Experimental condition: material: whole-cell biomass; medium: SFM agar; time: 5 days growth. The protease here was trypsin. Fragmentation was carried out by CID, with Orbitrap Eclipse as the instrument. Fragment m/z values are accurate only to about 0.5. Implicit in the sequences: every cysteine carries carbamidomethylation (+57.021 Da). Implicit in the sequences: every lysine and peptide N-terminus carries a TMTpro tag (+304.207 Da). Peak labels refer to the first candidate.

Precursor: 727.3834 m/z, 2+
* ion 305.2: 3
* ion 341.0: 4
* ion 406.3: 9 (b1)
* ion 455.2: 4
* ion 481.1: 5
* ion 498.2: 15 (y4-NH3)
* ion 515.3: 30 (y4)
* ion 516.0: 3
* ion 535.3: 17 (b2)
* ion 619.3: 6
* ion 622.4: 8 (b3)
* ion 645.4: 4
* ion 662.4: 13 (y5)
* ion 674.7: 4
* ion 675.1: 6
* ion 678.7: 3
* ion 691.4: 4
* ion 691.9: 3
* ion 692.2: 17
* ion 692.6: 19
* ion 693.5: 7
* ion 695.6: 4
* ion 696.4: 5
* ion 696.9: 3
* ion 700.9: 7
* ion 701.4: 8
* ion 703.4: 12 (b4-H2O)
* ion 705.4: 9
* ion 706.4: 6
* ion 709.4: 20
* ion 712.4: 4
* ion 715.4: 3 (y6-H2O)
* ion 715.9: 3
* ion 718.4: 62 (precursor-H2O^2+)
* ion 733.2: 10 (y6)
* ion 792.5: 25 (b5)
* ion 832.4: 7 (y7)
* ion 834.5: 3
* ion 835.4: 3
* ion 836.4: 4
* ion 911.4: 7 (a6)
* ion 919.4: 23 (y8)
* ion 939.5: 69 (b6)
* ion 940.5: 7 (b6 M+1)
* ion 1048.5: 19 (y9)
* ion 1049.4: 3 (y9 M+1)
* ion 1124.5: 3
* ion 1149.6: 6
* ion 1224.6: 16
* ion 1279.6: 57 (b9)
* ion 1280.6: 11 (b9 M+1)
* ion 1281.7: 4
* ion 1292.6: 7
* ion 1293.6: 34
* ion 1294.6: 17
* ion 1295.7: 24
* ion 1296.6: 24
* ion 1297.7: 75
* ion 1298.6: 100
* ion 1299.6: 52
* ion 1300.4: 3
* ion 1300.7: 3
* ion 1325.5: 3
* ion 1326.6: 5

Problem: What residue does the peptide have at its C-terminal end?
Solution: Arginine (R)

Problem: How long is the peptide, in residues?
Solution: Its length is 10 residues.

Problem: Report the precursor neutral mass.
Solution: That works out to 1452.752 Da: (m/z − 1.00728) × 2.

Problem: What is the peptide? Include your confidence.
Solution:
1. TESVAFPQDR	99%